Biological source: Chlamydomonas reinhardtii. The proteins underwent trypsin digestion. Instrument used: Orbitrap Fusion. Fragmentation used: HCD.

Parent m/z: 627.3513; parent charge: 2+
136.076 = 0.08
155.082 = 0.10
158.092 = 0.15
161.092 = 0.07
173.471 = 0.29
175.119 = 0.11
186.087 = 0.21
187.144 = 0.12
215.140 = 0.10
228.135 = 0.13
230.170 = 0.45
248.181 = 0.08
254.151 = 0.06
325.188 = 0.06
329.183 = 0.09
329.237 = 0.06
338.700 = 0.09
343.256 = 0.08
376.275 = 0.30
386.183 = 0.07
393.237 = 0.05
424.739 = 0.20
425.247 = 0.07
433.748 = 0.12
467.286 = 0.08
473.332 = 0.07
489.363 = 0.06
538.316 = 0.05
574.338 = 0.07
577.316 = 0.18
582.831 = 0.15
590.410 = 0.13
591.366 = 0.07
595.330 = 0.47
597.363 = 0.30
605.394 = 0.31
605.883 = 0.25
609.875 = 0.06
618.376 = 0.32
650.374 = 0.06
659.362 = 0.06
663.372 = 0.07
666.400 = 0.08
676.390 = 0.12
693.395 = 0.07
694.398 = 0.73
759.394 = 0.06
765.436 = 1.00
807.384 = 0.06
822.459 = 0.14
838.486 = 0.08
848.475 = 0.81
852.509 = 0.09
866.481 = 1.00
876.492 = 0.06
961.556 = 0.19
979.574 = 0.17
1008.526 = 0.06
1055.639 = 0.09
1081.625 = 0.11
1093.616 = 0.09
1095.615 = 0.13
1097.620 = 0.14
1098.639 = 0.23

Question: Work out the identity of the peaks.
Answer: {"161.092": "y2", "659.362": "y7", "393.237": "b1", "595.330": "b3", "694.398": "b4", "765.436": "b5", "866.481": "b6", "979.574": "b7", "1093.616": "b8", "577.316": "b3-H2O", "676.390": "b4-H2O", "848.475": "b6-H2O", "961.556": "b7-H2O", "666.400": "a4", "838.486": "a6", "158.092": "internal NA-CO", "186.087": "internal NA", "187.144": "internal TL-CO", "215.140": "internal TL", "228.135": "internal LN", "329.183": "internal TLN", "136.076": "imm(Y)", "230.170": "cleaved tag"}

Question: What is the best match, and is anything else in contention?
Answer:
1) [TMT6plex]-YTTVATLNAA (99%)